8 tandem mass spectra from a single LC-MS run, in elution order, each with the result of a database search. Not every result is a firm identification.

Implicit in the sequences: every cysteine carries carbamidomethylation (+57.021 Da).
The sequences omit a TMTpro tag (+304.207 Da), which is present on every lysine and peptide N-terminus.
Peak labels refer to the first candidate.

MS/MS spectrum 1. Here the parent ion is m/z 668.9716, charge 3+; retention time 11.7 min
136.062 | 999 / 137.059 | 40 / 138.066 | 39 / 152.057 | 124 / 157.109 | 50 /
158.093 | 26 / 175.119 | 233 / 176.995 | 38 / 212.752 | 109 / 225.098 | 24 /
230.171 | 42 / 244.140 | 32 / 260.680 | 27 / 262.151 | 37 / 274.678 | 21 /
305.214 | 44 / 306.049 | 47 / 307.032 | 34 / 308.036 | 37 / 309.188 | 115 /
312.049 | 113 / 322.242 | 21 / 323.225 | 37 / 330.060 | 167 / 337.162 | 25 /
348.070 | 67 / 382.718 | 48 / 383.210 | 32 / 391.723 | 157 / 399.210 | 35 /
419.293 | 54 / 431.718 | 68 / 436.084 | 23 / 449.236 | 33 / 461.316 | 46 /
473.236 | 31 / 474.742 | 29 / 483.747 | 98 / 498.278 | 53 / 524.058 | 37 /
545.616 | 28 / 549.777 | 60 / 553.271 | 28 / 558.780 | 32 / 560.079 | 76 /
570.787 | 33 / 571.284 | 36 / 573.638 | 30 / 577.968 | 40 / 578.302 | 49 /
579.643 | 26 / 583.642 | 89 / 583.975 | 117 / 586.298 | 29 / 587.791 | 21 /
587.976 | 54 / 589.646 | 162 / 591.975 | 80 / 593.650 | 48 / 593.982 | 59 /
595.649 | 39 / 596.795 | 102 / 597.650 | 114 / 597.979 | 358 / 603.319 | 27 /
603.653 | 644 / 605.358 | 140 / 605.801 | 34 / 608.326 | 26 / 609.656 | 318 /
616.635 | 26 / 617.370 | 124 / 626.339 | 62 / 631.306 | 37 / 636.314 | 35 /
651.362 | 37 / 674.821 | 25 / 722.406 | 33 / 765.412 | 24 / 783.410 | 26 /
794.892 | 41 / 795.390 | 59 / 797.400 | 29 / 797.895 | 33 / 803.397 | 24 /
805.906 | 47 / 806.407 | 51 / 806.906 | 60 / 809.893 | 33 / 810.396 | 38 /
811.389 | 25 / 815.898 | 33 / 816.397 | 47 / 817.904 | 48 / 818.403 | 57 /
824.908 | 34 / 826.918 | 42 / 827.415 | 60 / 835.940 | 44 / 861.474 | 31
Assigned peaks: y1 = 175.119; y2 = 262.151; y3 = 399.210; y4 = 498.278; y5 = 626.339; y6^2 = 391.723; y7^2 = 449.236; b1 = 461.316; b2^2 = 274.678; y1-H2O = 157.109; y1-NH3 = 158.093; y2-H2O = 244.140; y5-H2O = 608.326; y6-NH3 = 765.412; y6-H2O^2 = 382.718; y6-NH3^2 = 383.210; y8-H3PO4^2 = 483.747; y10-H3PO4^2 = 596.795; b3-H3PO4 = 617.370; b3-H3PO4^2 = 309.188; precursor-H3PO4^3 = 636.314; tag ion = 305.214
Likeliest peptide: RSS[+79.9663]PES[+79.9663]DRQVHSR - fairly confident, 95% or RS[+79.9663]SPES[+79.9663]DRQVHSR - doubtful, 5%
Elemental formula: C68[13C]7H128N26[15N]2O32P2
Intensity explained: 19%
Taxon: Mus musculus

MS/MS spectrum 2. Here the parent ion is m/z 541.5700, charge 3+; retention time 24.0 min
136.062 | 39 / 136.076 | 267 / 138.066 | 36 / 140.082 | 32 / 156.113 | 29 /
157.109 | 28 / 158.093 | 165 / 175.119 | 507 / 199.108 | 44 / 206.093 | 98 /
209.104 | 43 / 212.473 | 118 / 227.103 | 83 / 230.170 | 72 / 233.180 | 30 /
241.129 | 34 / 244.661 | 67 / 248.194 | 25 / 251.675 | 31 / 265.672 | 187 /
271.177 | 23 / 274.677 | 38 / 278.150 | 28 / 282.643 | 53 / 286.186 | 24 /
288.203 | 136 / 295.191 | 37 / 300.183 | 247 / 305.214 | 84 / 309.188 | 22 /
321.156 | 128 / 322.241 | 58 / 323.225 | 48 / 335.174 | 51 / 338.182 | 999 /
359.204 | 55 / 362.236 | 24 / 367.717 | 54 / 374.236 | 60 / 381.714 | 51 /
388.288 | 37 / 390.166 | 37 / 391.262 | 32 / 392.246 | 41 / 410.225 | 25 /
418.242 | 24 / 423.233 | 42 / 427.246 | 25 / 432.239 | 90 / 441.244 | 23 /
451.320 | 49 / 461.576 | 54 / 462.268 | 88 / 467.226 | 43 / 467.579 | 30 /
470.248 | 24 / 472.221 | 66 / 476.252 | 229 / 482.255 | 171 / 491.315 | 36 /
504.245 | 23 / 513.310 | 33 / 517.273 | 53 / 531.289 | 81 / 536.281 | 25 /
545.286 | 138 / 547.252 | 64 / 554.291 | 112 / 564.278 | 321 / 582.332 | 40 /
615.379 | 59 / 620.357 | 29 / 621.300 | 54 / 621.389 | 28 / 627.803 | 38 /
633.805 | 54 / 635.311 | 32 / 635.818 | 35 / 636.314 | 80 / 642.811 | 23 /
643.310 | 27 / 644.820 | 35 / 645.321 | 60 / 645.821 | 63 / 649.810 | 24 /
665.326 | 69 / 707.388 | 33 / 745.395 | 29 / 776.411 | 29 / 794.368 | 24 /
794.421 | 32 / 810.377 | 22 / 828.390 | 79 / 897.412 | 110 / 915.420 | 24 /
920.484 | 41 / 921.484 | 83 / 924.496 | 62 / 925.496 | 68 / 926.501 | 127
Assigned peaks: y1 = 175.119; y2 = 338.182; y3 = 467.226; y4 = 564.278; y4^2 = 282.643; y5 = 665.326; y6 = 828.390; y1-H2O = 157.109; y1-NH3 = 158.093; y2-NH3 = 321.156; y4-NH3 = 547.252; y6-H2O = 810.377; y7-H3PO4 = 897.412; b2-H3PO4^2 = 265.672; internal TP = 199.108; internal PE = 227.103; internal PEY = 390.166; imm(Y) = 136.076; tag ion = 305.214
Likeliest peptide: S[+79.9663]RS[+79.9663]YTPEYR - leaning, 70% or SRS[+79.9663]Y[+79.9663]TPEYR - doubtful, 15% or S[+79.9663]RSYT[+79.9663]PEYR - doubtful, 5%
Taxon: Mus musculus

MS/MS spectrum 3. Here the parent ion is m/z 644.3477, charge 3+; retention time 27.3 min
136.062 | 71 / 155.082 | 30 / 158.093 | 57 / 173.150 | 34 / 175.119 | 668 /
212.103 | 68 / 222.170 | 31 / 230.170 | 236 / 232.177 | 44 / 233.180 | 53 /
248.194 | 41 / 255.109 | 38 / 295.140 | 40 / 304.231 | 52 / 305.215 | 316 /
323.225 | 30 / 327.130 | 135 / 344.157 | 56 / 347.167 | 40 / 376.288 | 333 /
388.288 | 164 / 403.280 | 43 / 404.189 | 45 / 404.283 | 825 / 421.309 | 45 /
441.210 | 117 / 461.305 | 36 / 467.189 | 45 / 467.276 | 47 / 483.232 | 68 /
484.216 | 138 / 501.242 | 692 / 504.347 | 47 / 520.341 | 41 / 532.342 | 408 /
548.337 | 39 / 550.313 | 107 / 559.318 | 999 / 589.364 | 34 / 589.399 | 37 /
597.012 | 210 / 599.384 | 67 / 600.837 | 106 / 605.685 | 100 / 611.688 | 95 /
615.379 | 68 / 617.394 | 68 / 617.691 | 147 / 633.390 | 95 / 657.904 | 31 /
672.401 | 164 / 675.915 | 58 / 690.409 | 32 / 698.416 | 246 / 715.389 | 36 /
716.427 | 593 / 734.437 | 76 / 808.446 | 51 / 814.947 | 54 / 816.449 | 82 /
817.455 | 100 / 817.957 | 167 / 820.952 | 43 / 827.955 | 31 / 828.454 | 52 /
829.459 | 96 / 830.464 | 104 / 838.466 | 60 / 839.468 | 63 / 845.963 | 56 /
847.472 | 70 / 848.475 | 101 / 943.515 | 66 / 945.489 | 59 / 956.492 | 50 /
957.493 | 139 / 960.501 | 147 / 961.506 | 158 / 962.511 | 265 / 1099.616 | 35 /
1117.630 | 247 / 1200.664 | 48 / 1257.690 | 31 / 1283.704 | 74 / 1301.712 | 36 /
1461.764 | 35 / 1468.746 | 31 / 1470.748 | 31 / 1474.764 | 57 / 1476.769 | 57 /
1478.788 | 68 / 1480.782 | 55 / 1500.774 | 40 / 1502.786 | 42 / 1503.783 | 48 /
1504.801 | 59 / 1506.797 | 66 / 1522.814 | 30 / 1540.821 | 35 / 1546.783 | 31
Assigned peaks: y1 = 175.119; y3 = 347.167; y4 = 404.189; y5 = 501.242; y6^2 = 467.276; y8 = 1117.630; y8^2 = 559.318; b1 = 404.283; b2 = 532.342; b3 = 633.390; y1-NH3 = 158.093; y5-H2O = 483.232; y5-NH3 = 484.216; y8-H2O = 1099.616; y8-H2O^2 = 550.313; y9-H3PO4 = 1200.664; y9-H3PO4^2 = 600.837; y10-H3PO4 = 1301.712; y11-H3PO4^2 = 715.389; b3-H2O = 615.379; b4-H3PO4 = 716.427; a1 = 376.288; a2 = 504.347; precursor-H3PO4^3 = 611.688; internal PG = 155.082; internal PGG = 212.103; internal PGGD = 327.130; internal SK = 520.341; internal PSK-H2O = 599.384; internal PSK = 617.394; tag ion = 305.215
Likeliest peptide: VQTT[+79.9663]PSKPGGDR - fairly confident, 95%
Elemental formula: C67[13C]14H138N19[15N]4O28P
Intensity explained: 56%
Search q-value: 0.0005
Taxon: Mus musculus

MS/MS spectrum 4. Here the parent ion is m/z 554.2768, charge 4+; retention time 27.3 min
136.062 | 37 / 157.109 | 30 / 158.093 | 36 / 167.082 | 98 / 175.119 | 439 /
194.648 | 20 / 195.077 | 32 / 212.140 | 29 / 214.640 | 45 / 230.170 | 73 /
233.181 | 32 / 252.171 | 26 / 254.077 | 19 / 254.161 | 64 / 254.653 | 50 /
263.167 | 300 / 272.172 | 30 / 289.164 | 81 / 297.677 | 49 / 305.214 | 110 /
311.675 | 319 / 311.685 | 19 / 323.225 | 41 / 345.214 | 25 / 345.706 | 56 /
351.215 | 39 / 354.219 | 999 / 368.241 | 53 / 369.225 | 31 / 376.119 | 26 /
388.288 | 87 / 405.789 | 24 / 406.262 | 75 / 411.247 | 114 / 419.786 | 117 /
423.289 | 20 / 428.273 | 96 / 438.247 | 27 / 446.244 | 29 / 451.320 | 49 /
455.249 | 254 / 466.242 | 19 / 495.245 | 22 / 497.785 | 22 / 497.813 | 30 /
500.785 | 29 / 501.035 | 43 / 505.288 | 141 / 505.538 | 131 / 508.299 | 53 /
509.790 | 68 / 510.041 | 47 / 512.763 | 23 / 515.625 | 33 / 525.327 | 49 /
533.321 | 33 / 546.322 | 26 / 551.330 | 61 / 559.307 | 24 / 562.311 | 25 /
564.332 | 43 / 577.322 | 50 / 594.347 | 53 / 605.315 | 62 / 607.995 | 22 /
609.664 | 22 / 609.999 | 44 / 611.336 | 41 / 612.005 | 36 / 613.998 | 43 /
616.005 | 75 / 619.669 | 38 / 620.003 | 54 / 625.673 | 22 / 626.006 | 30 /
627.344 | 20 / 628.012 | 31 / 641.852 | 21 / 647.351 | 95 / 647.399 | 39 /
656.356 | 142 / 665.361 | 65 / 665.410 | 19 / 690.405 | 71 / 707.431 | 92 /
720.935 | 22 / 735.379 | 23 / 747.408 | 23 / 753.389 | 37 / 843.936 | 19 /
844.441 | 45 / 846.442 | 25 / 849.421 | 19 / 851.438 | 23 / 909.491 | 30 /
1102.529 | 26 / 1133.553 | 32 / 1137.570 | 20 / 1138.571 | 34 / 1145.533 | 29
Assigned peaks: y1 = 175.119; y3 = 428.273; y3^2 = 214.640; y4 = 525.327; y4^2 = 263.167; b1 = 406.262; b2^2 = 419.786; y1-H2O = 157.109; y1-NH3 = 158.093; y3-NH3 = 411.247; y4-NH3 = 508.299; y4-NH3^2 = 254.653; y5-H3PO4 = 594.347; y5-H3PO4^2 = 297.677; y6-H3PO4 = 707.431; y6-H3PO4^2 = 354.219; y8-H3PO4 = 909.491; y8-H3PO4^2 = 455.249; y9-H3PO4^2 = 512.763; b4-H3PO4^2 = 497.813; b7-H3PO4^2 = 656.356; internal PR = 254.161; internal PPR = 351.215; tag ion = 305.214
Likeliest peptide: TKSS[+79.9663]DSDLS[+79.9663]PPRR - tentative, 60% or TKS[+79.9663]SDSDLS[+79.9663]PPRR - tentative, 40%
Taxon: Mus musculus

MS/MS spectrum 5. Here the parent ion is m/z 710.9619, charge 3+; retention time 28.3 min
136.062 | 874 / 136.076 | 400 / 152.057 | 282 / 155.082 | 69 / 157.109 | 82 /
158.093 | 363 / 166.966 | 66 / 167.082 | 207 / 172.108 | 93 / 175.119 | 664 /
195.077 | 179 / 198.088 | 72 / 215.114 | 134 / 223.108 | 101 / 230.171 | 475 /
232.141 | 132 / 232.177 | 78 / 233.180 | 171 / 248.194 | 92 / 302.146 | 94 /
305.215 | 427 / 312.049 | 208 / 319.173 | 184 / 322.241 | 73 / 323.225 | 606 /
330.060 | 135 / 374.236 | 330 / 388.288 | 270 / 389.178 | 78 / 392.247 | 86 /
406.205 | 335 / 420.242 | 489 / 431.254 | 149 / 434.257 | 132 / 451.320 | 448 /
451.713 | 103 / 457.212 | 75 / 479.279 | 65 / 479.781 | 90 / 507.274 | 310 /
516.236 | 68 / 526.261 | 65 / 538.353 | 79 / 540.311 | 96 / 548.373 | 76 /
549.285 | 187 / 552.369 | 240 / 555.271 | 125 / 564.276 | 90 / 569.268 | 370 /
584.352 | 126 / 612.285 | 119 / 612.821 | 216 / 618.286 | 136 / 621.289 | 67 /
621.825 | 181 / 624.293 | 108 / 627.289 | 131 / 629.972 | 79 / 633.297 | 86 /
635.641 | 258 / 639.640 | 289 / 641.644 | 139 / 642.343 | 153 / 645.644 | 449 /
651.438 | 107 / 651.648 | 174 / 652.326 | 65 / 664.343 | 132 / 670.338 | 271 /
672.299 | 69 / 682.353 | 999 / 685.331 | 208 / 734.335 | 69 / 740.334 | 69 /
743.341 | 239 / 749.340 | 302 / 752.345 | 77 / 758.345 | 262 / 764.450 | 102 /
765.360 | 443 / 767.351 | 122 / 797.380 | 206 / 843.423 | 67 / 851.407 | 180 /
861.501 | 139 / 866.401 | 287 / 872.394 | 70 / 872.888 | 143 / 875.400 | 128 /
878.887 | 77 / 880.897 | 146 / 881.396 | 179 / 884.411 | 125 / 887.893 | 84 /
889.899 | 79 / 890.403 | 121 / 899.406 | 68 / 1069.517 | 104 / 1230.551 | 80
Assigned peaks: y1 = 175.119; y2 = 232.141; y3 = 319.173; y4 = 406.205; y5 = 569.268; y6 = 682.353; y7 = 797.380; y8 = 884.411; b1 = 420.242; b2 = 507.274; b3 = 670.338; y1-H2O = 157.109; y1-NH3 = 158.093; y2-NH3 = 215.114; y3-NH3 = 302.146; y4-NH3 = 389.178; y6-H2O = 664.343; y8-H2O = 866.401; y10-H3PO4^2 = 555.271; b3-H2O = 652.326; a1 = 392.247; a2 = 479.279; a3 = 642.343; imm(Y) = 136.076; tag ion = 305.215
Likeliest peptide: DSYSS[+79.9663]S[+79.9663]RSDLYSSGR - doubtful, 25% or DSYSS[+79.9663]SRS[+79.9663]DLYSSGR - doubtful, 25% or DSYS[+79.9663]S[+79.9663]SRSDLYSSGR - doubtful, 25% or DSYS[+79.9663]SSRS[+79.9663]DLYSSGR - doubtful, 10%

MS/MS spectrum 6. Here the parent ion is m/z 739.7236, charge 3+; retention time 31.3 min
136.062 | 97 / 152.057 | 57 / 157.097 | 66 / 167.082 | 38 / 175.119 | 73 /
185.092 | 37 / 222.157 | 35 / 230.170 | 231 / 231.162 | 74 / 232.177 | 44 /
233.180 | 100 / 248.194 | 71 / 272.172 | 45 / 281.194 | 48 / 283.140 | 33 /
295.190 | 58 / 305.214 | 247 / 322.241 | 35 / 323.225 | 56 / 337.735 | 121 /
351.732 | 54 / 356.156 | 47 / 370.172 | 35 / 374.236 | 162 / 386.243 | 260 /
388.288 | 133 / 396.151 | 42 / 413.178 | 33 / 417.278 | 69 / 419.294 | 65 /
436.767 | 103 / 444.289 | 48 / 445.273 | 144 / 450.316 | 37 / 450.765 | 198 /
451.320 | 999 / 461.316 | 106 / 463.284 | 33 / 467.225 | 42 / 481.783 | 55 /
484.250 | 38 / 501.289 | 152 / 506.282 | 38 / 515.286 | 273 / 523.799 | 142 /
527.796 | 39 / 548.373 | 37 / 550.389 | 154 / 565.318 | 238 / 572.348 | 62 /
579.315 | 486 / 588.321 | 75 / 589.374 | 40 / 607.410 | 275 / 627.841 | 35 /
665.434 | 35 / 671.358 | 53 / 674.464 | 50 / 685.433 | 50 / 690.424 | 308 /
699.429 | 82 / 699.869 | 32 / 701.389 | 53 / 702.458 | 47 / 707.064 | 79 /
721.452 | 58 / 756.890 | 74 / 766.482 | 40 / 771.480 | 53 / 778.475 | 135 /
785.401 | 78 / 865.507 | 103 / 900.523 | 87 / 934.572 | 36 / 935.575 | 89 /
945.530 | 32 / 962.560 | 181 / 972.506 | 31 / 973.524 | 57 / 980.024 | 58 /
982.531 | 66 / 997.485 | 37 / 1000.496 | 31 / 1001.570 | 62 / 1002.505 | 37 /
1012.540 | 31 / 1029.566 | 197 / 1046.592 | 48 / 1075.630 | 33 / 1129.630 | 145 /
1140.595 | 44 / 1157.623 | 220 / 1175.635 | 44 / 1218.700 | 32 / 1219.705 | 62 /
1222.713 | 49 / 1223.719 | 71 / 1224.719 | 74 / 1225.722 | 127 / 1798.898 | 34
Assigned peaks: y1 = 451.320; y2 = 550.389; y3 = 607.410; y4 = 721.452; y5 = 778.475; y6 = 865.507; y7 = 962.560; y7^2 = 481.783; b1 = 461.316; b1^2 = 231.162; b2 = 589.374; b2^2 = 295.190; b3 = 702.458; b3^2 = 351.732; y7-NH3 = 945.530; b2-NH3 = 572.348; b3-NH3 = 685.433; b4-H3PO4 = 771.480; b4-H3PO4^2 = 386.243; b5-H3PO4 = 900.523; b5-H3PO4^2 = 450.765; b6-H3PO4 = 1029.566; b6-H3PO4^2 = 515.286; b7-H3PO4 = 1157.623; b7-H3PO4^2 = 579.315; b8-H3PO4^2 = 627.841; b9-H3PO4^2 = 671.358; b10-H3PO4^2 = 699.869; b11-H3PO4^2 = 756.890; b12-H3PO4^2 = 785.401; a3 = 674.464; precursor-H3PO4^3 = 707.064; internal GV = 157.097; internal PS-H2O = 167.082; internal PS = 185.092; internal PSGN = 356.156; internal QPSG = 370.172; internal PSGNG = 413.178; tag ion = 305.214
Likeliest peptide: RQLS[+79.9663]EEQPSGNGVK - confident, 99%
Elemental formula: C78[13C]14H156N23[15N]4O33P
Intensity explained: 53%
Taxon: Mus musculus

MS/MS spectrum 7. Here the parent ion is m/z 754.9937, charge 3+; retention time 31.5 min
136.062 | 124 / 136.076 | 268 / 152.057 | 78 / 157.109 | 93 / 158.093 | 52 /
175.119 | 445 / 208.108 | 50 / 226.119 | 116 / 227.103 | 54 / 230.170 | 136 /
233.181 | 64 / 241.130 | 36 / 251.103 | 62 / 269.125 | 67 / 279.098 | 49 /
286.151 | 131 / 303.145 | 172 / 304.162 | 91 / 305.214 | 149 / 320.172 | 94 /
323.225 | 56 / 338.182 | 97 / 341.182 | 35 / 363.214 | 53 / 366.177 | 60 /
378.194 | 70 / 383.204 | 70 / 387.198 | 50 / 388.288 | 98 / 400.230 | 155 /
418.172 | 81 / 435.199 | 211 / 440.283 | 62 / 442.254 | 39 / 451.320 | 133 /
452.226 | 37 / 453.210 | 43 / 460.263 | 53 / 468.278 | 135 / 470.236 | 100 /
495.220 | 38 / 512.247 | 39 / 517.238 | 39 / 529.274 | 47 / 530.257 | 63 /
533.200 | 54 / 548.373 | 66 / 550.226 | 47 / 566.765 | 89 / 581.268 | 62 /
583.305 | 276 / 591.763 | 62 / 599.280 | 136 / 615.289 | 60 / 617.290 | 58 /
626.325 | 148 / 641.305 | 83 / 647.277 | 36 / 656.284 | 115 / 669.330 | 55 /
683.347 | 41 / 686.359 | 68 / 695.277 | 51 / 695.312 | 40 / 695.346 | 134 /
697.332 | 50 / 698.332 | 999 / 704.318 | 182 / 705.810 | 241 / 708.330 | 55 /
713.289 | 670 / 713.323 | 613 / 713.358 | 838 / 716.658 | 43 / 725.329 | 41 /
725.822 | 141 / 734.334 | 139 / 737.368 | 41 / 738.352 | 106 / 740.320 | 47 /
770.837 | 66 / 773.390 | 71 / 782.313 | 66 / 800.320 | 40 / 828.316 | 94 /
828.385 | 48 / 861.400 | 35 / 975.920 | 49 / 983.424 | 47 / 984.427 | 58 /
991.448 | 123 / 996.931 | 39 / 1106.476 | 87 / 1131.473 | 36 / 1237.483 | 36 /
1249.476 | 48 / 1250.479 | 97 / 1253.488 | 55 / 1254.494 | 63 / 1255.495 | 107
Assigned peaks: y1 = 175.119; y2 = 304.162; y3 = 460.263; y5 = 686.359; b1 = 468.278; b2 = 583.305; b3 = 698.332; b4 = 861.400; b6^2 = 566.765; b8^2 = 705.810; y1-H2O = 157.109; y1-NH3 = 158.093; y2-H2O = 286.151; y3-H2O = 442.254; y5-NH3 = 669.330; y6-H3PO4^2 = 378.194; y6-H2O^2 = 418.172; y8-H3PO4^2 = 517.238; y11-H3PO4^2 = 734.334; b9-H3PO4^2 = 740.320; a1 = 440.283; internal PER = 383.204; internal DYR = 435.199; internal PERE = 512.247; internal DDYR = 550.226; imm(Y) = 136.076; tag ion = 305.214
Likeliest peptide: YDDYRDYDS[+79.9663]PERER - confident, 99%
Elemental formula: C87[13C]7H137N24[15N]2O37P
Intensity explained: 35%
Taxon: Mus musculus

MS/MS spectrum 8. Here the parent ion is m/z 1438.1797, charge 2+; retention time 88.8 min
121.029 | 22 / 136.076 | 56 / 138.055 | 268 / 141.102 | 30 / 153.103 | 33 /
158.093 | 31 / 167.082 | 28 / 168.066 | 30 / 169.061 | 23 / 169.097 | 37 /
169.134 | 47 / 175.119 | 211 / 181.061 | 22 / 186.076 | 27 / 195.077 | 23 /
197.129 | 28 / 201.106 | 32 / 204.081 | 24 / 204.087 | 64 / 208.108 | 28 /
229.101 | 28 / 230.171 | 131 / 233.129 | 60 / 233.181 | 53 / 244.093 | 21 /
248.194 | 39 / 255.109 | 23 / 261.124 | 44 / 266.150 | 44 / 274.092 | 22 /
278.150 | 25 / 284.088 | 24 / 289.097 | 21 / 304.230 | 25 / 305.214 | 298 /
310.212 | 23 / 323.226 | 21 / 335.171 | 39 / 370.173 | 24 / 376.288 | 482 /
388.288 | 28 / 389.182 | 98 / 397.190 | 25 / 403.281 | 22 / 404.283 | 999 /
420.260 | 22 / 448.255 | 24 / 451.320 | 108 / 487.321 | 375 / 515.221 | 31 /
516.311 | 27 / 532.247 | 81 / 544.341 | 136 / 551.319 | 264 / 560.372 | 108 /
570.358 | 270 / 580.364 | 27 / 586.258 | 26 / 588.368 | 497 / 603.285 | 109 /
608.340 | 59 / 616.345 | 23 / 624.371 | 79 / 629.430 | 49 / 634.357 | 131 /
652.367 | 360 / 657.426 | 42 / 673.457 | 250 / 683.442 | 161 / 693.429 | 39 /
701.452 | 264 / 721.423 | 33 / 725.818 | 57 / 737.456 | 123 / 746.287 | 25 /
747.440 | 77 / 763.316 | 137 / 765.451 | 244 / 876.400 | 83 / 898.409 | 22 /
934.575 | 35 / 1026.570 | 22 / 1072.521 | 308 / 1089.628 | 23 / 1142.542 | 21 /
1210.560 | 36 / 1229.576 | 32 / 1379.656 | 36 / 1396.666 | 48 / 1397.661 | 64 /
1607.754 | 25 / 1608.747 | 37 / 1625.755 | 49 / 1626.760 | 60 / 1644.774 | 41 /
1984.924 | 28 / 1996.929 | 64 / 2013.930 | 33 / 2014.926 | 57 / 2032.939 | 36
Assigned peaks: y1 = 175.119; y5 = 532.247; y6 = 603.285; y7 = 763.316; y8 = 876.400; y10 = 1072.521; b1 = 404.283; b2 = 551.319; b3 = 652.367; b4 = 765.451; y1-NH3 = 158.093; y5-NH3 = 515.221; y6-NH3 = 586.258; y7-NH3 = 746.287; y14-H2O = 1396.666; y14-NH3 = 1397.661; y16-NH3 = 1625.755; b2-CH4SO = 487.321; b3-CH4SO = 588.368; b3-H2O = 634.357; b4-CH4SO = 701.452; b4-H2O = 747.440; a1 = 376.288; a3 = 624.371; a4 = 737.456; internal PA-CO = 141.102; internal PA = 169.097; internal PV-CO = 169.134; internal PV = 197.129; internal PM-CO = 201.106; internal PM = 229.101; internal QD = 244.093; internal CAG = 289.097; internal PVI = 310.212; internal PMPA = 397.190; imm(Y) = 136.076; tag ion = 305.214; y16-NH3 M+1 = 1626.760
Likeliest peptide: VM[+15.9949]TIPY[+79.9663]QPMPASSPVICAGGQDR - tentative, 55% or VM[+15.9949]TIPYQPMPASS[+79.9663]PVICAGGQDR - doubtful, 30% or VM[+15.9949]TIPYQPMPAS[+79.9663]SPVICAGGQDR - doubtful, 5%
Taxon: Mus musculus

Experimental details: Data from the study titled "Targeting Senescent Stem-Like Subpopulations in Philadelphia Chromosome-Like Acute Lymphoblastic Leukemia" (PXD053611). The sample material stems from Mus musculus. The study looks for mechanisms of therapeutic escape in CRLF2-rearranged Ph-like acute lymphoblastic leukemia patient-derived xenografts treated in vivo with the JAK inhibitor ruxolitinib. Leukemia cells harvested at five treatment timepoints from two xenograft models were combined in one TMT16 phosphoproteomics pool. The pool was fractionated, and each run is one fraction. Protease for the digest: trypsin. How were the spectra acquired? On Q Exactive HF, using HCD.